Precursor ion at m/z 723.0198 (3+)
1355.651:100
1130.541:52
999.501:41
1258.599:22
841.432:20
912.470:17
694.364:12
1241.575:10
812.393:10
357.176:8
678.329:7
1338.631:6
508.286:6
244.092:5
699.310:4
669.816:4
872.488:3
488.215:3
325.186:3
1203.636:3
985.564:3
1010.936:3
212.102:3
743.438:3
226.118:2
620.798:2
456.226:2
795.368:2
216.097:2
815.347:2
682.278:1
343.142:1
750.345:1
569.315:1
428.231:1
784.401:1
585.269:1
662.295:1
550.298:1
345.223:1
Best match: [+57.0215]-GEIMPNIPQMSAFWYAVR
Match confidence: tentative
Lower-ranked matches: GE[+57.0215]IMPNIPQMSAFWYAVR - speculative
These differ only in where the modification sits.
Measured neutral mass: 2166.038 Da
Annotation (top candidate): 212.102 internal PN, 216.097 a2, 226.118 internal PQ, 244.092 b2, 325.186 internal PNI, 343.142 internal MPN, 345.223 y3, 357.176 b3, 456.226 internal IMPN, 488.215 b4, 508.286 y4, 550.298 internal PNIPQ, 585.269 b5, 620.798 y10-H2O++, 662.295 internal PQMSAF, 669.816 y11-NH3++, 678.329 y11++, 682.278 b6-NH3, 694.364 y5, 699.310 b6, 784.401 a7, 795.368 b7-NH3, 812.393 b7, 841.432 y6, 912.470 y7, 999.501 y8, 1130.541 y9, 1241.575 y10-NH3, 1258.599 y10, 1338.631 y11-NH3, 1355.651 y11

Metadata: The specimen is from Solanum tuberosum. The sample: material: recombinant protein (GST-StBPA) in vitro kinase reaction; treatment: MBP-StBAK1 kinase domain. The protein sample was treated with trypsin for digestion. MS/MS acquired on Q Exactive.